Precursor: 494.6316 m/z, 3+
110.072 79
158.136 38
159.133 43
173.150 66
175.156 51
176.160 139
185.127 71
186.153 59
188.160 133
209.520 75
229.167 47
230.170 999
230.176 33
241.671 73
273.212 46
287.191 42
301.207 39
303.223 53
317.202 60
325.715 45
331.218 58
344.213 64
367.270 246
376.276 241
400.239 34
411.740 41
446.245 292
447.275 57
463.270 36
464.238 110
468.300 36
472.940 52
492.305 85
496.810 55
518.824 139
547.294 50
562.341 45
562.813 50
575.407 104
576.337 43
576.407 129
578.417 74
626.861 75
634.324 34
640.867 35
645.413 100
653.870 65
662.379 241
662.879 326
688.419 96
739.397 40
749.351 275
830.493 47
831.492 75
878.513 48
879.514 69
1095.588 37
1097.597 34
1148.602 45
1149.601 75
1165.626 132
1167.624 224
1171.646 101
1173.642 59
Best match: [+229.1629]-TDTSDK[+229.1629]K[+229.1629]
Certainty: near certain
Calculated mass: 1480.8706 Da | Mass error: +1.6 ppm | Intensity explained: 38% | Backbone bonds with an ion: 6 of 6 | From protein: 14-3-3 protein theta (YWHAQ, P27348) | Location: 69-75 | Protein's organism: Homo sapiens | Measured neutral mass: 1480.873 Da | Order not shown by the fragments: none
Assigned peaks:
110.072 79 none
158.136 38 none
159.133 43 none
173.150 66 none
175.156 51 none
176.160 139 none
185.127 71 none
186.153 59 none
188.160 133 none
209.520 75 none
229.167 47 none
230.170 999 cleaved tag
230.176 33 none
241.671 73 none
273.212 46 none
287.191 42 none
301.207 39 none
303.223 53 a1
317.202 60 none
325.715 45 none
331.218 58 b1
344.213 64 none
367.270 246 y2 2+
376.276 241 y1
400.239 34 none
411.740 41 none
446.245 292 b2
447.275 57 none
463.270 36 none
464.238 110 none
468.300 36 y4 2+
472.940 52 none
492.305 85 none
496.810 55 none
518.824 139 y5 2+
547.294 50 b3
562.341 45 none
562.813 50 none
575.407 104 none
576.337 43 y6 2+
576.407 129 none
578.417 74 none
626.861 75 none
634.324 34 b4
640.867 35 none
645.413 100 none
653.870 65 none
662.379 241 none
662.879 326 none
688.419 96 none
739.397 40 none
749.351 275 b5
830.493 47 none
831.492 75 none
878.513 48 none
879.514 69 none
1095.588 37 none
1097.597 34 none
1148.602 45 none
1149.601 75 none
1165.626 132 none
1167.624 224 none
1171.646 101 none
1173.642 59 none

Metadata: Material from Homo sapiens was analysed. For digestion, trypsin was used. Mass spectrometer: Q Exactive HF. Fragmentation method: HCD.